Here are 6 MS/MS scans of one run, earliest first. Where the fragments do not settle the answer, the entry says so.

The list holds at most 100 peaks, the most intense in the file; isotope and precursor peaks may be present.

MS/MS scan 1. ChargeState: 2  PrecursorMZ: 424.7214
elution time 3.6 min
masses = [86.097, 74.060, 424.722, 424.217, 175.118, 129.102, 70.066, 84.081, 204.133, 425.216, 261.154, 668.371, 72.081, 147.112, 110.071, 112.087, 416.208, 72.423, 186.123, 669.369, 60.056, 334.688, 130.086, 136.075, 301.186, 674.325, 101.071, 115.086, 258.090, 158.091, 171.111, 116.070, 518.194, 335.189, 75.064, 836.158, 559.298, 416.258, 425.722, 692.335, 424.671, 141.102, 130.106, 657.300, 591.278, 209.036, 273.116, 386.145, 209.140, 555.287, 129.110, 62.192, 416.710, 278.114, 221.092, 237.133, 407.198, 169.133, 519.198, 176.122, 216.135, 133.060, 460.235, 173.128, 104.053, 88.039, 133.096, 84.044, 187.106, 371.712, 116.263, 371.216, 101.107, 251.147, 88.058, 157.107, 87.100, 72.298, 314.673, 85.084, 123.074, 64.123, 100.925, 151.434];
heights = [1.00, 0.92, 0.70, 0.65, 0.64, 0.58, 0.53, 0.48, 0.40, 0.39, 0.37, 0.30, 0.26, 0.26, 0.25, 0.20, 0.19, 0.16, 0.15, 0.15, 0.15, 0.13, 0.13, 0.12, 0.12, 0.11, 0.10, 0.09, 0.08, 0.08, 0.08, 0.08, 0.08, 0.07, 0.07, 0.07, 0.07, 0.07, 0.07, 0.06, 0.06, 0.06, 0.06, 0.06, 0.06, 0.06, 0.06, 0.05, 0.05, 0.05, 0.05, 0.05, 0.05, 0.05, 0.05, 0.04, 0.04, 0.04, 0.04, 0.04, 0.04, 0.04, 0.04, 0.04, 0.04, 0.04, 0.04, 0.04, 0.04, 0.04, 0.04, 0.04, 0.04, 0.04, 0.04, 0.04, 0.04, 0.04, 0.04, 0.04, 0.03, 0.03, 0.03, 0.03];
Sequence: RTAMVDR - favoured, 70%
Peaks accounted for:
74.060 → imm(T)
424.722 → precursor^2+
175.118 → y1
72.081 → imm(V)
112.087 → imm(R-NH3)
416.208 → precursor-NH3^2+
674.325 → b6
158.091 → y1-NH3
75.064 → imm(T) 13C
559.298 → b5
692.335 → y6
657.300 → b6-NH3
273.116 → y2-NH3
129.110 → a1
416.710 → precursor-NH3^2+ 13C
176.122 → y1 13C
460.235 → b4
104.053 → imm(M)
88.039 → imm(D)
157.107 → y1-H2O

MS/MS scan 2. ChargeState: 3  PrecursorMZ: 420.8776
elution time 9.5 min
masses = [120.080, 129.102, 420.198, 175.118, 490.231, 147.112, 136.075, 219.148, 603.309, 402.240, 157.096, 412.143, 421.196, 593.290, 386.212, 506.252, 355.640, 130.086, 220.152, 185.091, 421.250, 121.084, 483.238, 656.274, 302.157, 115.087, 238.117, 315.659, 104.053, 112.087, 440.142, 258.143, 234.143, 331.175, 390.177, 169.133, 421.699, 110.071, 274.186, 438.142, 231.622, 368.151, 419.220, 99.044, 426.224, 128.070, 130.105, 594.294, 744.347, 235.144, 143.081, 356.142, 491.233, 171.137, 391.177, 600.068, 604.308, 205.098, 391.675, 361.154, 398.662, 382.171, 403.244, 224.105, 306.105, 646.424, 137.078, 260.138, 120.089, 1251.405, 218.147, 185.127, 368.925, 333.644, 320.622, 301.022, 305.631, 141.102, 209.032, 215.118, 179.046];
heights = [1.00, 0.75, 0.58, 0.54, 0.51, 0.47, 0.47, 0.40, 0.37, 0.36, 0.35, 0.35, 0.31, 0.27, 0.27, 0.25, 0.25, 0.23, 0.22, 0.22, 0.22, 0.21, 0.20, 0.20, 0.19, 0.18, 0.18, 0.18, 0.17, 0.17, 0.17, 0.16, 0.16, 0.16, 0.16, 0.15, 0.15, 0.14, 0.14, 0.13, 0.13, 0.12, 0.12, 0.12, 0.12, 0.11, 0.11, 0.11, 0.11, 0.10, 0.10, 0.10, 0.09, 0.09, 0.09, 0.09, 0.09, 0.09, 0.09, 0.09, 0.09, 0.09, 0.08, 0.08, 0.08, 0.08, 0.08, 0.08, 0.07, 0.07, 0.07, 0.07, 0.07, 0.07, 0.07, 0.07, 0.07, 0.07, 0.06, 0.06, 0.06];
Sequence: KETMPAPSGSGAK - secure, 99%
Peaks accounted for:
129.102 → y1-H2O
490.231 → b4
147.112 → y1
603.309 → y7
506.252 → y6
130.086 → y1-NH3
302.157 → y7^2+
104.053 → imm(M)
258.143 → b2
419.220 → y5
130.105 → y1-H2O 13C
491.233 → b4 13C
604.308 → y7 13C
218.147 → y2

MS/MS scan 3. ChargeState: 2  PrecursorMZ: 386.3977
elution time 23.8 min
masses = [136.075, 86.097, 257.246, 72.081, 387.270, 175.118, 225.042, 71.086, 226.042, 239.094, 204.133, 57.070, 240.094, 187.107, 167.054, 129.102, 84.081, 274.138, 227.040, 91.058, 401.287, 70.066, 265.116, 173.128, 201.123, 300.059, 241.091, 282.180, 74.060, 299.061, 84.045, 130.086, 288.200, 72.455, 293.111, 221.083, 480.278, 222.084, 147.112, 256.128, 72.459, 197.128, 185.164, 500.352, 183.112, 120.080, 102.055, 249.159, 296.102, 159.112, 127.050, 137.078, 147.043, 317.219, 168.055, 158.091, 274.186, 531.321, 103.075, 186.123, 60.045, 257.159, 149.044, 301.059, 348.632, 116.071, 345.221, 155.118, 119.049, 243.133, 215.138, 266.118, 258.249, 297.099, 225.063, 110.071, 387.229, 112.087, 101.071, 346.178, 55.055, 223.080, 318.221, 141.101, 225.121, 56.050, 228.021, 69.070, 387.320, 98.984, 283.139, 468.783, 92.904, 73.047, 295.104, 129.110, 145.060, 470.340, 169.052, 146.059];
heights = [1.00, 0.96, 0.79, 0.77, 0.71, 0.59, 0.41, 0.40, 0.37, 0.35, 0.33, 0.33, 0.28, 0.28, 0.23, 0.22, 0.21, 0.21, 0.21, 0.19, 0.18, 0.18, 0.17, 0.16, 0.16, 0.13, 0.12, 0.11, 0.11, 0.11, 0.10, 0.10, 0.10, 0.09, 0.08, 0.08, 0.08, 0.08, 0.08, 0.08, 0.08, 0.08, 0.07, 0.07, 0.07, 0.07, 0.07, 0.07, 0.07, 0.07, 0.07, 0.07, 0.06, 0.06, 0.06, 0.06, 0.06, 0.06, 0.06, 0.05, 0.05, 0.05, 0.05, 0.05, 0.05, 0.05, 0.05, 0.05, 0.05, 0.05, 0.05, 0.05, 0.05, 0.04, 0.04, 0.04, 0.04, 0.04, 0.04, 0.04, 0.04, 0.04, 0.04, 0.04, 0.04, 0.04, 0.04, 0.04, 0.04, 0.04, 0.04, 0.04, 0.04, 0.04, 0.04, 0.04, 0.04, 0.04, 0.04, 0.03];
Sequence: no peptide assigned

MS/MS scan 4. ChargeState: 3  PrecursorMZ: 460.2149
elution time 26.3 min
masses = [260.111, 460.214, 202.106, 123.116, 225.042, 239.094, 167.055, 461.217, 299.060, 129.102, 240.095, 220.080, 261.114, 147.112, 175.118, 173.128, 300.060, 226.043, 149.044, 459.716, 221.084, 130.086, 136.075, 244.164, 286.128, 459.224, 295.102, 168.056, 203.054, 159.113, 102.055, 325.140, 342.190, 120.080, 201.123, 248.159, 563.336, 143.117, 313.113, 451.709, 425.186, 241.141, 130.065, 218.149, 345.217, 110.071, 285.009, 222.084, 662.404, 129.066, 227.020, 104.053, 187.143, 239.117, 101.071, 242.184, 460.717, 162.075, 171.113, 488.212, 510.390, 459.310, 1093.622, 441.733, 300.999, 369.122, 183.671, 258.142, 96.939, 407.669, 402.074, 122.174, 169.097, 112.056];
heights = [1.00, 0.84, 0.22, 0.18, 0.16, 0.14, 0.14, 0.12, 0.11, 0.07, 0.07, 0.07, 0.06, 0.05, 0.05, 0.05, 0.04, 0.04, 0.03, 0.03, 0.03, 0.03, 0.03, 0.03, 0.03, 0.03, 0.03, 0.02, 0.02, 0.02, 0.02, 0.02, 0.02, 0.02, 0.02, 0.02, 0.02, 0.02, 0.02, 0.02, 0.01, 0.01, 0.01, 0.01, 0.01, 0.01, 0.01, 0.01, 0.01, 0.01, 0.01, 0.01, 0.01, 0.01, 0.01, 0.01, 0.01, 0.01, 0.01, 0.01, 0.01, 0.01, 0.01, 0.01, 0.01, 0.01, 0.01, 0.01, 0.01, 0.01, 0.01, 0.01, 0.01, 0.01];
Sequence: no reliable match

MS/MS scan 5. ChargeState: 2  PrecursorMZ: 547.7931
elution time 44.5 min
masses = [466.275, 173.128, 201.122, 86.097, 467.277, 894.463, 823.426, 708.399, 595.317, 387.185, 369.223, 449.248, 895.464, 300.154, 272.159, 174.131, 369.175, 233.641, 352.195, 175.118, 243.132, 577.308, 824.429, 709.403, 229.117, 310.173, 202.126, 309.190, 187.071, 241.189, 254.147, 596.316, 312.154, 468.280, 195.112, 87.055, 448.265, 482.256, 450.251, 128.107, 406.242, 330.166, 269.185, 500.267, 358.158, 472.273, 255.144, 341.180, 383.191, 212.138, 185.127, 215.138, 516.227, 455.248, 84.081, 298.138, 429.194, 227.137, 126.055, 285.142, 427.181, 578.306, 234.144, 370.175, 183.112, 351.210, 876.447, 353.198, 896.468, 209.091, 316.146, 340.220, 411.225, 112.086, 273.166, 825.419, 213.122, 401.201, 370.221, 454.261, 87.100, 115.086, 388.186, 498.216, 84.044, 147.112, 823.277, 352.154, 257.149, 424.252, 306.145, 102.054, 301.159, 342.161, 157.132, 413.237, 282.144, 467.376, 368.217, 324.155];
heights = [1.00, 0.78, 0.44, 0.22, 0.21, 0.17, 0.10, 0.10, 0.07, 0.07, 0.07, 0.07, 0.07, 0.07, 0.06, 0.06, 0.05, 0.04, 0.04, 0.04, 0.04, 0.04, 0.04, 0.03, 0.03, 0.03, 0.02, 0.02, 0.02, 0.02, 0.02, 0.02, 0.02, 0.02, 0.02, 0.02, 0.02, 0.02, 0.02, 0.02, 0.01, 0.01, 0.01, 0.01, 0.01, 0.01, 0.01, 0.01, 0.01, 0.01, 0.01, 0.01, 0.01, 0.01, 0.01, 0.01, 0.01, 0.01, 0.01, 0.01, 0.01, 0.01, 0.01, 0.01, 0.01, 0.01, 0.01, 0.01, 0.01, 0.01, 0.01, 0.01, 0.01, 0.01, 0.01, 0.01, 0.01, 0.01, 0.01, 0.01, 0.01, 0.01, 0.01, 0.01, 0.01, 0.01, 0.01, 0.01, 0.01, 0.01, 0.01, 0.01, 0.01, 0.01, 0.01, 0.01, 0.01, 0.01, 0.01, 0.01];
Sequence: SLADLEPPPR - secure, 99%
Peaks accounted for:
466.275 → y4
173.128 → a2
201.122 → b2
86.097 → imm(L/I)
467.277 → y4 13C
894.463 → y8
708.399 → y6
595.317 → y5
387.185 → b4
369.223 → y3
449.248 → y4-NH3
895.464 → y8 13C
300.154 → int(LAD)
272.159 → b3
174.131 → a2 13C
369.175 → b4-H2O
352.195 → y3-NH3
175.118 → y1
243.132 → int(LE)
577.308 → y5-H2O
709.403 → y6 13C
229.117 → int(DL)
202.126 → b2 13C
187.071 → int(AD)
254.147 → b3-H2O
596.316 → y5 13C
468.280 → y4 13C2
195.112 → int(PP)
448.265 → y4-H2O
482.256 → b5-H2O
450.251 → y4-NH3 13C
500.267 → b5
358.158 → int(DLE)
472.273 → a5
255.144 → y2-NH3
185.127 → int(LA)
215.138 → int(LE-CO)
429.194 → int(ADLE)
578.306 → y5-H2O 13C
370.175 → b4-H2O 13C
183.112 → b2-H2O
351.210 → y3-H2O
876.447 → y8-H2O
353.198 → y3-NH3 13C
896.468 → y8 13C2
112.086 → imm(R-NH3)
87.100 → imm(L/I) 13C
388.186 → b4 13C
84.044 → imm(E-H2O)
306.145 → int(EPP-H2O)
102.054 → imm(E)
301.159 → int(LAD) 13C
157.132 → int(LA-CO)
413.237 → int(LADL)
324.155 → int(EPP)

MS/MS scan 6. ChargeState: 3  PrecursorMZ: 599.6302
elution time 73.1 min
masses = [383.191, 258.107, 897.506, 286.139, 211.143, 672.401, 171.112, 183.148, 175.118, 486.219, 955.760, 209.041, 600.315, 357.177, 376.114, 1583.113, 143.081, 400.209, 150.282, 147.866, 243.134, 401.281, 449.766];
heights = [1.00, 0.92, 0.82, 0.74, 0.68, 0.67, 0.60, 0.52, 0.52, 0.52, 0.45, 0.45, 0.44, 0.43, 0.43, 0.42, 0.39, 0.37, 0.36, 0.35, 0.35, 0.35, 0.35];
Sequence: AADMEPIGDPQAAELLR - probable, 90%
Peaks accounted for:
383.191 → int(PIGD)
258.107 → b3
897.506 → y8
286.139 → int(IGD)
672.401 → y6
175.118 → y1
376.114 → int(DME)
143.081 → b2
401.281 → y3

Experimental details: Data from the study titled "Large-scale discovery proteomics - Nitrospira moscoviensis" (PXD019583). The sample under study is from Nitrospira moscoviensis. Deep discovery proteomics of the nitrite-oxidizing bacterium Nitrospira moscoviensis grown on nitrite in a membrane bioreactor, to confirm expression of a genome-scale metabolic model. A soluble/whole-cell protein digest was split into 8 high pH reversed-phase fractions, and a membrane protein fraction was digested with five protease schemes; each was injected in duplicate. Proteins were proteolysed with trypsin. Analysis was carried out on Q Exactive.